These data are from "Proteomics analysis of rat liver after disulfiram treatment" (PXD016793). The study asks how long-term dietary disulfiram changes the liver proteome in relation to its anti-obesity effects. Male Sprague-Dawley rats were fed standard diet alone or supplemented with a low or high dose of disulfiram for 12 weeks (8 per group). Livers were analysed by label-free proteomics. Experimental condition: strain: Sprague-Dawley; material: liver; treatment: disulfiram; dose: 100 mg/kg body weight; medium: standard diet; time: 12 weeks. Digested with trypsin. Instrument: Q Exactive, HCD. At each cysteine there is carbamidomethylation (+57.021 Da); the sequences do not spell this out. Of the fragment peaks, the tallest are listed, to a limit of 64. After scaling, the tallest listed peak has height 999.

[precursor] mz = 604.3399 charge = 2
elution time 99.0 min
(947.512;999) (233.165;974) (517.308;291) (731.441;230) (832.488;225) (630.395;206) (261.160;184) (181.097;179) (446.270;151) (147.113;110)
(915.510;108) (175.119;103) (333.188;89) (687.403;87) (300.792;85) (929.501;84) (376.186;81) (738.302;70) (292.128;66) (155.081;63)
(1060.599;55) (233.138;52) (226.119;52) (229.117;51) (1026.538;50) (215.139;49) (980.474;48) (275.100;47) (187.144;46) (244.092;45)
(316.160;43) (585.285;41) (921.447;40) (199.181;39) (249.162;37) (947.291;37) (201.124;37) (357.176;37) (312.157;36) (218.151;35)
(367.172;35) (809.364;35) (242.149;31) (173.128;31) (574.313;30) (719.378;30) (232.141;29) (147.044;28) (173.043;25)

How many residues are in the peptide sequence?
The peptide has 11 residues.

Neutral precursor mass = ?
From (m/z − 1.00728) × 2 we get 1206.665 Da.

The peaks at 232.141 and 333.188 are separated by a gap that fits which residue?
The interval measures 101.047 and matches threonine (T), residue mass 101.048.

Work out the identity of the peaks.
m/z 175.119: y1+
m/z 232.141: y2+
m/z 333.188: y3+
m/z 446.270: y4+
m/z 517.308: y5+
m/z 630.395: y6+
m/z 731.441: y7+
m/z 832.488: y8+
m/z 947.512: y9+
m/z 1060.599: y10+
m/z 261.160: b2+
m/z 376.186: b3+
m/z 316.160: y3-NH3+
m/z 929.501: y9-H2O+
m/z 233.165: a2+
m/z 187.144: int(TL-CO)
m/z 201.124: int(ID-CO)
m/z 215.139: int(TL)
m/z 229.117: int(ID)

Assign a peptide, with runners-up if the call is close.
FIDTTLAITGR - high, 99%

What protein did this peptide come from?
Mitochondrial import inner membrane translocase subunit Tim8 B (Timm8b, P62078), residues 63 to 73.

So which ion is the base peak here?
The m/z 947.512 peak is y9+, meaning the last 9 residues (DTTLAITGR), charge 1+.

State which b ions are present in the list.
b2 and b3.